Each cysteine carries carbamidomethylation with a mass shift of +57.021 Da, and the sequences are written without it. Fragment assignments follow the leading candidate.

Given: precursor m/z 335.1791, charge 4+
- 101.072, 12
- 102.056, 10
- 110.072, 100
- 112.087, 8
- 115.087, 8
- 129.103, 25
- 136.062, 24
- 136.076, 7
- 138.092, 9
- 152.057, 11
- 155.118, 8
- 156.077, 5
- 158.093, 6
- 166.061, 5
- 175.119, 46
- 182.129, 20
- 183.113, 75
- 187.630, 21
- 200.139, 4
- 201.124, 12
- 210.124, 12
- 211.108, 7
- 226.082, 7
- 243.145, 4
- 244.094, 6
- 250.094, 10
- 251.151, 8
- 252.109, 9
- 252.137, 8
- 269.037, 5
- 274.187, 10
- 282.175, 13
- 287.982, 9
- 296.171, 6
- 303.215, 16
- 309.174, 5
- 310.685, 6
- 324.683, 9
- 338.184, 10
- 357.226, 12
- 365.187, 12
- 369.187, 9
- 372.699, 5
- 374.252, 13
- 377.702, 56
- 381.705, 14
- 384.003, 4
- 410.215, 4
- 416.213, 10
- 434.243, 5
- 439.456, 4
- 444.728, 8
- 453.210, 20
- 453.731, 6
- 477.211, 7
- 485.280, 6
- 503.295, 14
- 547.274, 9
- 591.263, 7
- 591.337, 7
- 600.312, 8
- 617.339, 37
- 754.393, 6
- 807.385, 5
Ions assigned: y1 = 175.119 | y2 = 303.215 | y3 = 374.252 | y3 2+ = 187.630 | y4 = 503.295 | y5 = 617.339 | y5 2+ = 309.174 | y6 = 754.393 | y6 2+ = 377.702 | y6 3+ = 252.137 | y7 2+ = 434.243 | y1-NH3 = 158.093 | y3-NH3 = 357.226 | y4-H2O = 485.280 | y4-H2O 2+ = 243.145 | y5-NH3 = 600.312 | y6-NH3 2+ = 369.187 | y9-NH3 2+ = 547.274 | b2-H2O = 210.124 | b2-NH3 = 211.108 | b3-H2O = 338.184 | b4-H2O = 453.210 | a1 = 101.072 | a2 = 200.139 | int. QD = 244.094 | int. IH = 251.151 | int. HN = 252.109 | Imm-E = 102.056 | Imm-H = 110.072 | Imm-R-NH3 = 112.087
Interpretation: QVQDIHNEAKR
ID confidence: 99%
Modified residues: none
Chemical formula: C55H92N20O19
Monoisotopic mass: 1336.6848 Da
Error: +1.9 ppm
Bond coverage: 7 of 10
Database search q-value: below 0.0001
From protein: RNA-binding protein Vip1 (NCU05488, Q7S6V1)
Position in protein: 202-212
Species: Neurospora crassa

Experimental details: The sample material stems from Neurospora crassa. The sample: strain: FGSC 2489; genotype: wild type; medium: Vogel's salts, pre-grown on 2% sucrose; treatment: D-xylose; dose: 2 mM; time: 2 minute. The digestion used trypsin. Instrument of acquisition: Q Exactive.